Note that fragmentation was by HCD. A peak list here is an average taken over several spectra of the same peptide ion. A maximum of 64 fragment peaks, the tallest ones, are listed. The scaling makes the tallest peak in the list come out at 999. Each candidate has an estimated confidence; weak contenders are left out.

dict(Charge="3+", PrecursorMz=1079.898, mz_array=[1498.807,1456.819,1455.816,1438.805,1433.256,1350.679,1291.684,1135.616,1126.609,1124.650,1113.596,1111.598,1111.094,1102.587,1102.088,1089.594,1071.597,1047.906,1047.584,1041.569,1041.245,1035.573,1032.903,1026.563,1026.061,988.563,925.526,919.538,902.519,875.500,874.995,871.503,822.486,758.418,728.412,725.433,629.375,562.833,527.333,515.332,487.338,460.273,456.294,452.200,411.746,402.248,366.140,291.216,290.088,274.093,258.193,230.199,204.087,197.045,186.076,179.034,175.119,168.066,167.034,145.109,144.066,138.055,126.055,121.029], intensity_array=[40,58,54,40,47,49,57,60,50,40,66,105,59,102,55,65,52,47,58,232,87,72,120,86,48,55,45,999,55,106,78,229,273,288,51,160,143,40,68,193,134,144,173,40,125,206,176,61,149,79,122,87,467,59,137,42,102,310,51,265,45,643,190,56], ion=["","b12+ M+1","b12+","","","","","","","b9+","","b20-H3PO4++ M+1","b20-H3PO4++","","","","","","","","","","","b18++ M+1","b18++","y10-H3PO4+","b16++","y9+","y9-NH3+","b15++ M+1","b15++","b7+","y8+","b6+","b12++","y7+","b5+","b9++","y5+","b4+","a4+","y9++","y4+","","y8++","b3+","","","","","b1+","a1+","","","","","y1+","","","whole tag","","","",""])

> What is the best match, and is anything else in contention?
* [iTRAQ4plex]-LSGINEIPRPFSPPVTSNTS[Phospho]PPPTAPLAR: 98%

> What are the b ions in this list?
b1, b3, b4, b5, b6, b7, b9, b12, b15, b16 and b18.

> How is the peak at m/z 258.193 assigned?
m/z 258.193 corresponds to b1+, i.e. the first residue (L), charge 1+.